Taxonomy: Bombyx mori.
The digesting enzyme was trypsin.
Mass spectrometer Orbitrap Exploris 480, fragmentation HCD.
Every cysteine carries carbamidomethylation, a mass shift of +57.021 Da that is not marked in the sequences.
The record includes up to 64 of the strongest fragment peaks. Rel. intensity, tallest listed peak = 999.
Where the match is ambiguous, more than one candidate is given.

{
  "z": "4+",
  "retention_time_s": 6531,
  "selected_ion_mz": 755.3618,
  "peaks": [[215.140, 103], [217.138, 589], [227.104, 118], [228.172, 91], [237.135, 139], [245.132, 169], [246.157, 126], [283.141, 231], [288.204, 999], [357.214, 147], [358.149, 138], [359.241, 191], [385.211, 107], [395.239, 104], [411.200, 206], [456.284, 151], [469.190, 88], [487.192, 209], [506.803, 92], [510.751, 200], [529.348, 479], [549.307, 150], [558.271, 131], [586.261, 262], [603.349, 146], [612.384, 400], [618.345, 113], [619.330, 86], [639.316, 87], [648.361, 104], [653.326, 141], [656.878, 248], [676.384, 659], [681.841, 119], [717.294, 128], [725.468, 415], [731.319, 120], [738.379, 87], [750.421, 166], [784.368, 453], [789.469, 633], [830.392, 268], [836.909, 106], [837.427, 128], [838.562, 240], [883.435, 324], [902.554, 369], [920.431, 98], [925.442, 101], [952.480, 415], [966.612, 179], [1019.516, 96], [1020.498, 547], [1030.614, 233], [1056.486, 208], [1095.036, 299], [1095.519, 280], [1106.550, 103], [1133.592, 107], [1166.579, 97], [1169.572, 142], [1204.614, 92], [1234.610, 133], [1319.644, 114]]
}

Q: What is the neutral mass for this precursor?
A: The expression (m/z − 1.00728) × 4 evaluates to 3017.418 Da.

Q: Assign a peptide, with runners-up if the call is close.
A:
1. LMEGYHVPELCQELDAIHVMSYDLR | 99%

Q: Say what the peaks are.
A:
mz,ion
217.138,a2
245.132,b2
288.204,y2
358.149,GYH internal
487.192,EGYH internal
510.751,y8^2
653.326,y5
731.319,b6
784.368,y6
830.392,b7
836.909,y14-NH3^2
883.435,y7
925.442,y15^2
1020.498,y8
1056.486,b9
1095.036,y18^2
1133.592,y9
1169.572,b10
1204.614,y10
1319.644,y11
Probable co-eluting peptide: VKEVFFSDPGQQLIM(ox)GIIAR/3 at m/z 755.41, with b2 228.172, y2 246.157, b3 357.214, y3 359.241, b4 456.284, y5 529.348, b5 603.349, y6 676.384, b6 750.421, y7 789.469, y8 902.554, b8 952.480, y9 1030.614, b10 1106.550, b11 1234.610